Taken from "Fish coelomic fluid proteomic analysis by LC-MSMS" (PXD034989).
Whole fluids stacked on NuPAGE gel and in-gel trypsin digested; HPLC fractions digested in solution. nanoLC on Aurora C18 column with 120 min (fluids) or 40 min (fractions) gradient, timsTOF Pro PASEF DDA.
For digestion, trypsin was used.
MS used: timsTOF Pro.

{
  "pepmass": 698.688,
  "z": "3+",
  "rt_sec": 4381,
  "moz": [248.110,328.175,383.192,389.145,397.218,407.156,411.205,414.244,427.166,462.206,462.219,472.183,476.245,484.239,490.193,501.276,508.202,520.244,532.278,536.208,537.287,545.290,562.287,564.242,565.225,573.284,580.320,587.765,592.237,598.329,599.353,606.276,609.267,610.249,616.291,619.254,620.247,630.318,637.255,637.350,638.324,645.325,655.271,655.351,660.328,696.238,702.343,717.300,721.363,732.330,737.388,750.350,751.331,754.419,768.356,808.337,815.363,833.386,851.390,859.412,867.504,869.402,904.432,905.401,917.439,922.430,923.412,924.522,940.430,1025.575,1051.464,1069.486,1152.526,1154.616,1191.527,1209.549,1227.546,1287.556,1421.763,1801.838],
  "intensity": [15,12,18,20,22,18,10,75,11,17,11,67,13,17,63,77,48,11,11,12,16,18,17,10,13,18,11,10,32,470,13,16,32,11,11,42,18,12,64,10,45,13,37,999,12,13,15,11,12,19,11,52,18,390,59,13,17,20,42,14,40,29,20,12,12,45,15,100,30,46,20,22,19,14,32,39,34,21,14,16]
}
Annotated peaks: 414.244 y4, 501.276 y5, 598.329 y6, 655.351 y7, 328.175 y7^2, 754.419 y8, 867.504 y9, 924.522 y10, 1025.575 y11, 1154.616 y12, 407.156 b3, 508.202 b4, 655.271 b5, 768.356 b6, 869.402 b7, 940.430 b8, 1069.486 b9, 1227.546 b11, 397.218 y4-NH3, 580.320 y6-H2O, 638.324 y7-NH3, 737.388 y8-NH3, 1421.763 y15-H2O, 389.145 b3-H2O, 490.193 b4-H2O, 637.255 b5-H2O, 750.350 b6-H2O, 751.331 b6-NH3, 851.390 b7-H2O, 922.430 b8-H2O, 923.412 b8-NH3, 1051.464 b9-H2O, 1152.526 b10-H2O, 1209.549 b11-H2O
Likeliest peptide: EYNTFITAETGLVGPSPAAR
Probability correct: 99%
Modified residues: none
Formula: C93H144N24O31
Cleavages seen: 14 of 19
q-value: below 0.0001
Protein match: Vitellogenin (LOC100136426, A0A1S3P927)
Protein positions: 1257-1276
Observed mass: 2093.042 Da